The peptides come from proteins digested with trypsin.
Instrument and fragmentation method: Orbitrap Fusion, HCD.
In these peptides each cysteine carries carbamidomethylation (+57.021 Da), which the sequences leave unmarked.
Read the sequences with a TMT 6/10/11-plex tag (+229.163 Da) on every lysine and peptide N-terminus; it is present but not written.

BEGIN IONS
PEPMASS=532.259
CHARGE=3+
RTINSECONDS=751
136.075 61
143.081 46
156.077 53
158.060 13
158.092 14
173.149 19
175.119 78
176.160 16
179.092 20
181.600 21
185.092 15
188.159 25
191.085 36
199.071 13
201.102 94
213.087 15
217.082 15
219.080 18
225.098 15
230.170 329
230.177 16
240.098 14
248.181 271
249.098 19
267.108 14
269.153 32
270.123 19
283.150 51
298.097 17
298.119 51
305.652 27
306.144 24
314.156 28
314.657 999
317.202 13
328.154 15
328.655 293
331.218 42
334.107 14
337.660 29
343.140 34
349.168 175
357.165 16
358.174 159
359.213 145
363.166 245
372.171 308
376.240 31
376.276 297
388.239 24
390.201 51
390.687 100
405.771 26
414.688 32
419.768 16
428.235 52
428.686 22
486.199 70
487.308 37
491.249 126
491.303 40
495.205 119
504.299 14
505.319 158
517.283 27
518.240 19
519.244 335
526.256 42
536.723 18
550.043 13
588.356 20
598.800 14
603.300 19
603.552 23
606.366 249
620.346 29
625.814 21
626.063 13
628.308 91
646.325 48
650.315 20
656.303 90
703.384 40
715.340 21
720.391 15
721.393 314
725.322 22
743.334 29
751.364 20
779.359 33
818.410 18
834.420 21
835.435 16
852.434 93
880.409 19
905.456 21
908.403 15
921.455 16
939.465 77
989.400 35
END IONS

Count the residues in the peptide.
The peptide has 9 residues.

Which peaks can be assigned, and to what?
376.276 -> y1, 505.319 -> y2, 606.366 -> y3, 721.393 -> y4, 852.434 -> y5, 939.465 -> y6, 359.213 -> b1, 519.244 -> b2, 656.303 -> b3, 328.655 -> b3(2+), 743.334 -> b4, 372.171 -> b4(2+), 989.400 -> b6, 495.205 -> b6(2+), 487.308 -> y2-H2O, 588.356 -> y3-H2O, 703.384 -> y4-H2O, 834.420 -> y5-H2O, 921.455 -> y6-H2O, 725.322 -> b4-H2O, 363.166 -> b4-H2O(2+), 428.686 -> b5-H2O(2+), 486.199 -> b6-H2O(2+), 536.723 -> b7-H2O(2+), 331.218 -> a1, 491.249 -> a2, 628.308 -> a3, 715.340 -> a4, 526.256 -> precursor-H2O(3+), 191.085 -> internal-SM-CO, 199.071 -> internal-DT-H2O, 217.082 -> internal-DT, 219.080 -> internal-SM, 225.098 -> internal-HS, 298.097 -> internal-CH, 334.107 -> internal-SMD, 230.170 -> tag ion

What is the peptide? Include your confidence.
* ECHSMDTEK | confident

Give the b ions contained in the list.
b1, b2, b3, b4 and b6.

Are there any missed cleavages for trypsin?
There are none.

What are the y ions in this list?
y1, y2, y3, y4, y5 and y6.